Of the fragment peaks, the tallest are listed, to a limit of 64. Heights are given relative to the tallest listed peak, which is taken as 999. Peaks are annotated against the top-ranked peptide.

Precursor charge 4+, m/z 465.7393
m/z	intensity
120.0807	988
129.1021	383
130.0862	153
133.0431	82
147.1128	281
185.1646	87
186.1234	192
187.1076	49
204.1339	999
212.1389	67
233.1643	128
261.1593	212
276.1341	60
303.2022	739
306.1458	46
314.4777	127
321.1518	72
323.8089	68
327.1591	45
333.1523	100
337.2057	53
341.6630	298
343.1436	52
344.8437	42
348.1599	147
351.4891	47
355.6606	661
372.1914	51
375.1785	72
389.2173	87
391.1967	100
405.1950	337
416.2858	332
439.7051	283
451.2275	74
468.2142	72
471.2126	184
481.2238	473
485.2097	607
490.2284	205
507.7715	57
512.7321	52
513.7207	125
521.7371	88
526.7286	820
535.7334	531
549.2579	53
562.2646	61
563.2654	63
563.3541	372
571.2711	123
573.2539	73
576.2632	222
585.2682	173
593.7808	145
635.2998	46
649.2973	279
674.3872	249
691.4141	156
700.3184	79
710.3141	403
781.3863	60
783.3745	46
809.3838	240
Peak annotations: 120.0807 imm(F) | 129.1021 y1-H2O | 130.0862 y1-NH3 | 133.0431 imm(C(cam)) | 147.1128 y1 | 186.1234 y2-H2O | 187.1076 y2-NH3 | 204.1339 y2 | 233.1643 FL-CO internal | 261.1593 FL internal | 276.1341 QF internal | 303.2022 y3 | 323.8089 b8^3 | 355.6606 b6^2 | 389.2173 QFL internal | 405.1950 b7^2 | 416.2858 y4 | 485.2097 b8^2 | 526.7286 b9-H2O^2 | 535.7334 b9^2 | 563.3541 y5 | 573.2539 b5 | 576.2632 b10-H2O^2 | 585.2682 b10^2 | 649.2973 b11^2 | 674.3872 y6-NH3 | 691.4141 y6 | 710.3141 b6 | 781.3863 a7 | 809.3838 b7
Proposed sequence: [Carbamidomethyl]-AC[Carbamidomethyl]RAGHVC[Carbamidomethyl]TVQFLVGK (60%)
Neutral mass: 1858.928 Da

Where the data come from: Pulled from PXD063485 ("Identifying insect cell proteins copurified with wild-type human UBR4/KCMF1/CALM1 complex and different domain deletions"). organism=Trichoplusia ni. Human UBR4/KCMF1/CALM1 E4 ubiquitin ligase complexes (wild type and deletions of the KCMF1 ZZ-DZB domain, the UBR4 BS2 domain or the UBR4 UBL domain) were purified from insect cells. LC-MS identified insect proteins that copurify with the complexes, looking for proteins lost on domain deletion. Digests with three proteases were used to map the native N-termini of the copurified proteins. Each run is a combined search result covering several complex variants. Sample details: strain: High Five cells; material: purified recombinant human UBR4/KCMF1/CALM1 complex with copurified insect proteins; extract: HisTrap affinity and size-exclusion purification. The proteins were cleaved with trypsin. Note that the data were acquired on Orbitrap Exploris 480 with HCD fragmentation.